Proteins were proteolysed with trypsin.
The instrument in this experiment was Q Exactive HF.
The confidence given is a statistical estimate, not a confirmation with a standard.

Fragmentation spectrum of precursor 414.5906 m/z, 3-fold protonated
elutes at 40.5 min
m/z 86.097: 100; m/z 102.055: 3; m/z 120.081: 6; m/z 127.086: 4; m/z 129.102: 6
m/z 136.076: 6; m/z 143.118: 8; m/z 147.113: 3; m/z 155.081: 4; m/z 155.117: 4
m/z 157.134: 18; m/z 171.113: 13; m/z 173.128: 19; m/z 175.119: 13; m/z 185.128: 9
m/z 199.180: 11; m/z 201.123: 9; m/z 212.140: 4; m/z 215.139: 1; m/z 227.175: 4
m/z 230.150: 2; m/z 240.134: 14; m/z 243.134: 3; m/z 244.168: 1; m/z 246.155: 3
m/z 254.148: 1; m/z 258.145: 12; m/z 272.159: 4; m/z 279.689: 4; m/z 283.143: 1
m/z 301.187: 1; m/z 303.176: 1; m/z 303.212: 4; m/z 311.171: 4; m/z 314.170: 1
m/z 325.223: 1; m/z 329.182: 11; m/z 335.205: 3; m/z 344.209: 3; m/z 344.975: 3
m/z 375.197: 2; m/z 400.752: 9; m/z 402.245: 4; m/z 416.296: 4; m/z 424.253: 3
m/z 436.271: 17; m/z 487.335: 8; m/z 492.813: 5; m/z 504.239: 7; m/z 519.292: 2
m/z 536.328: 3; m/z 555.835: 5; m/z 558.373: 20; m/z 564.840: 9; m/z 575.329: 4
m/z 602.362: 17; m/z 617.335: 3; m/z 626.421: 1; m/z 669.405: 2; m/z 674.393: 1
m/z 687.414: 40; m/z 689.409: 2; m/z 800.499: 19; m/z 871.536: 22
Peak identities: 175.119 (y1) | 303.212 (y2) | 416.296 (y3) | 487.335 (y4) | 244.168 (y4^2) | 558.373 (y5) | 279.689 (y5^2) | 687.414 (y6) | 344.209 (y6^2) | 800.499 (y7) | 400.752 (y7^2) | 871.536 (y8) | 436.271 (y8^2) | 492.813 (y9^2) | 536.328 (y10^2) | 564.840 (y11^2) | 171.113 (b2) | 258.145 (b3) | 555.835 (y11-18^2) | 240.134 (b3-18) | 424.253 (b5-18) | 143.118 (a2) | 230.150 (a3) | 157.134 (internal IA-28) | 173.128 (internal SI-28) | 185.128 (internal IA) | 201.123 (internal SI) | 215.139 (internal IQ(deam)-28) | 243.134 (internal IQ(deam)) | 254.148 (internal SIA-18) | 272.159 (internal SIA) | 314.170 (internal AIQ(deam)) | 329.182 (internal GSIA) | 86.097 (imm L/I)
Proposed sequence: LGSIAIQ(deam)AALKR (confidence 0.99)
Modified residues: deamidation on Q7
Calculated mass: 1240.7503 Da
Precursor mass error: -0.3 ppm
Explained intensity: 78%
Bonds covered: 11 of 11
Precursor neutral mass: 1240.750 Da